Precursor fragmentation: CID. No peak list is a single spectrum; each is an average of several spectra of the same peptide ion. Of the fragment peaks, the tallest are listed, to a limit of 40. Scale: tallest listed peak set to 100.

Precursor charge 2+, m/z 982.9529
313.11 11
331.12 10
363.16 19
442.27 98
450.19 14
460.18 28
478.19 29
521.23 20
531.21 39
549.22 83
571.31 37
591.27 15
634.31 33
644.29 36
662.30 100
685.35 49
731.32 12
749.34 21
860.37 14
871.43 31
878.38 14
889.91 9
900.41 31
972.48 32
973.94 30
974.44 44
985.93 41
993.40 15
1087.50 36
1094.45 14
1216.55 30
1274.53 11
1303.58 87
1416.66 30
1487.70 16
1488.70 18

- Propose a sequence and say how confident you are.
  ADGSFAISEDTWNEPLGR, probability 99%

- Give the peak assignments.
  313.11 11 b4-H2O
331.12 10 b4
363.16 19 int GSFA
442.27 98 y4
450.19 14 a5
460.18 28 b5-H2O
478.19 29 b5
521.23 20 a6
531.21 39 b6-H2O
549.22 83 b6
571.31 37 y5
591.27 15 ?
634.31 33 a7
644.29 36 b7-H2O
662.30 100 b7
685.35 49 y6
731.32 12 b8-H2O
749.34 21 b8
860.37 14 b9-H2O
871.43 31 y7
878.38 14 b9
889.91 9 y16 2+
900.41 31 ?
972.48 32 y8
973.94 30 precursor-H2O 2+
974.44 44 precursor-H2O 2+ isotope
985.93 41 ?
993.40 15 b10
1087.50 36 y9
1094.45 14 b11
1216.55 30 y10
1274.53 11 ?
1303.58 87 y11
1416.66 30 y12
1487.70 16 y13
1488.70 18 y13 isotope

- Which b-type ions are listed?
  b4, b5, b6, b7, b8, b9, b10 and b11.